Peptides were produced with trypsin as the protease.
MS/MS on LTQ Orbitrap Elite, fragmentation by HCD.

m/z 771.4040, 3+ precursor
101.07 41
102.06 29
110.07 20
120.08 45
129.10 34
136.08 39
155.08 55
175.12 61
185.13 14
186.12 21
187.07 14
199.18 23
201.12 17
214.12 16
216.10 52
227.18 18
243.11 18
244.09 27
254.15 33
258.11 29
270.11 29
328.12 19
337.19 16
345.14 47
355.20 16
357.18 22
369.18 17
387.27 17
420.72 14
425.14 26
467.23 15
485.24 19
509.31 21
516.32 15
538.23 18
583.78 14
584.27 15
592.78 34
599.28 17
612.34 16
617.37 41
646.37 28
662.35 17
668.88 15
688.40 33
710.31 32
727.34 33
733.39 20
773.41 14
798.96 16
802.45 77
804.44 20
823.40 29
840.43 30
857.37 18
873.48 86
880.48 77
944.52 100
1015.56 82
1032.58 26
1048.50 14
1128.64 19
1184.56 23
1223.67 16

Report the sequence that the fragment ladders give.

The precursor, m/z 771.4040 with charge state 3+, has neutral mass 2311.190 Da.

y ladder (C-terminus first), start = water + proton (19.018):
y1 175.12: +156.10 = R
y3 387.27: +212.15 = a mass that would fit L/I + V
y4 516.32: +129.05 = E
y5 617.37: +101.05 = T
y6 688.40: +71.03 = A
y7 802.45: +114.05 = N
y8 873.48: +71.03 = A
y9 944.52: +71.04 = A
y10 1015.56: +71.04 = A
y11 1128.64: +113.08 = L/I
MH+ minus the last y ion: 1183.56 = a stretch of undetermined residues

b fragments, read from the N-terminus, starting with one proton (1.007):
b2 244.09: +243.08 = a mass that would fit D + Q, or E + N, or G + W
b3 357.18: +113.09 = L/I
b4 485.24: +128.06 = Q
b5 599.28: +114.04 = N
b6 727.34: +128.06 = Q
b7 840.43: +113.09 = L/I
b(n) 1184.56: +344.13 = a stretch of undetermined residues

Putting the steps together: [243.08]LQNQL[344.13]LAAANATE[212.15]R. This is not a full sequence. L = Leu or Ile.

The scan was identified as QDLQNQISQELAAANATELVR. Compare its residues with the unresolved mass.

The gap of 243.08 is QD, calculated 243.086.
The gap of 344.13 is SQE, calculated 344.133.
The gap of 212.15 is LV, calculated 212.152.
Peptide mass: 2311.177 Da (calculated).

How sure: very strong, 99%
Fragment annotation: 175.12 -> y1; 387.27 -> y3; 516.32 -> y4; 617.37 -> y5; 688.40 -> y6; 802.45 -> y7; 873.48 -> y8; 944.52 -> y9; 1015.56 -> y10; 1128.64 -> y11; 244.09 -> b2; 357.18 -> b3; 485.24 -> b4; 599.28 -> b5; 727.34 -> b6; 840.43 -> b7; 1184.56 -> b10; 467.23 -> b4-18; 710.31 -> b6-17; 823.40 -> b7-17; 101.07 -> a1; 216.10 -> a2; 185.13 -> int. LA; 201.12 -> int. IS; 214.12 -> int. AAA; 243.11 -> int. QN; 258.11 -> int. QE; 345.14 -> int. SQE; 102.06 -> E immonium